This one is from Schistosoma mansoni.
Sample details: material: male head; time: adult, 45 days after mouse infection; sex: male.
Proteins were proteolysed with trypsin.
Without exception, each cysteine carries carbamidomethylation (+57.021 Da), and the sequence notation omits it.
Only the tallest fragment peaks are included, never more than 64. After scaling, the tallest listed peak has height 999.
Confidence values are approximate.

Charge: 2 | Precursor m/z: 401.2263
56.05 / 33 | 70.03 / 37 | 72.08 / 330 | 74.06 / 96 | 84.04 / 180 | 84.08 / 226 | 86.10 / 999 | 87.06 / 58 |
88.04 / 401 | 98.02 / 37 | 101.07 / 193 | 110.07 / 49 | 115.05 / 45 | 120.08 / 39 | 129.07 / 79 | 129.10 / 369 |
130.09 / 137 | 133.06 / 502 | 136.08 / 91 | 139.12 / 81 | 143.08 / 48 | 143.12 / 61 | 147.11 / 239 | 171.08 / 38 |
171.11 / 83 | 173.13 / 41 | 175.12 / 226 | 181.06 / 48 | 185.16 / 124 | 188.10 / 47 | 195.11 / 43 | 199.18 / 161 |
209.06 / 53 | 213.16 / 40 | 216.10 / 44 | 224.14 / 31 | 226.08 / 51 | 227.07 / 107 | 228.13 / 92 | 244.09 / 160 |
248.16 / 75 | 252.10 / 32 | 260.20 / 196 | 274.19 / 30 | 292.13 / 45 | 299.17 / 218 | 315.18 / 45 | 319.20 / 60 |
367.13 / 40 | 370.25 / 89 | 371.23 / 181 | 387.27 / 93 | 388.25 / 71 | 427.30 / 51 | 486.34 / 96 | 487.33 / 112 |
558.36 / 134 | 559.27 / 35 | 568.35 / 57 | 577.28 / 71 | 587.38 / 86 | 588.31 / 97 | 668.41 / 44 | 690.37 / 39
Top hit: DQAVQLK
Match probability: 0.99
Chemical formula: C34H60N10O12 | Mass error: -1.5 ppm | Matched intensity: 61% | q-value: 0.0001 | Species: Schistosoma mansoni | Precursor neutral mass: 800.438 Da | Residues the ladder does not order: D1-Q2
Labelled peaks: 147.11: y1; 260.20: y2; 388.25: y3; 487.33: y4; 558.36: y5; 244.09: b2; 129.10: y1-H2O; 130.09: y1-NH3; 370.25: y3-H2O; 371.23: y3-NH3; 226.08: b2-H2O; 227.07: b2-NH3; 88.04: a1; 216.10: a2; 143.12: AV-CO internal; 171.11: AV internal; 228.13: VQ internal; 299.17: QAV internal; 72.08: immonium V; 84.04: immonium Q-NH3; 84.08: immonium K-NH3; 86.10: immonium L/I; 101.07: immonium Q